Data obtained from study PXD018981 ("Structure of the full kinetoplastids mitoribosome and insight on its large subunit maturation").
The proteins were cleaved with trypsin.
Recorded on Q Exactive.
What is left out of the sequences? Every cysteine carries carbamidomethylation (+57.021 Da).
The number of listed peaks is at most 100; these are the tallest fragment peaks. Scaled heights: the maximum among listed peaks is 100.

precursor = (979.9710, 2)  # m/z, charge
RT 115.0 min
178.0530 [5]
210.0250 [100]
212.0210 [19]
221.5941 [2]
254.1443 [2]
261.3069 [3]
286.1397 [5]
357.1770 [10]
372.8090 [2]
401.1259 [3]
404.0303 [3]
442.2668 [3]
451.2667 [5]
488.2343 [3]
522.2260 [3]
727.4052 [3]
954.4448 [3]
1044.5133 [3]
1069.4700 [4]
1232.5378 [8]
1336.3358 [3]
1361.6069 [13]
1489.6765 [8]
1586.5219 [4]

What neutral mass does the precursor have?
First m/z − 1.00728, then × 2: 1957.927 Da.

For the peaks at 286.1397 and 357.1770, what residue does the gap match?
Gap 71.0373: alanine (A), residue mass 71.0371.

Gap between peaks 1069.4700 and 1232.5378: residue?
Between the peaks lies a gap of 163.0678, matching tyrosine (Y), for which the residue mass is 163.0633.

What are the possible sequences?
{"GIDALKEYDSATEDIYR": "99%"}

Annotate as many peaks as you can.
451.2667 (y3); 954.4448 (y8); 1069.4700 (y9); 1232.5378 (y10); 1361.6069 (y11); 1489.6765 (y12); 286.1397 (b3); 357.1770 (b4); 727.4052 (b7); 442.2668 (int(ALKE))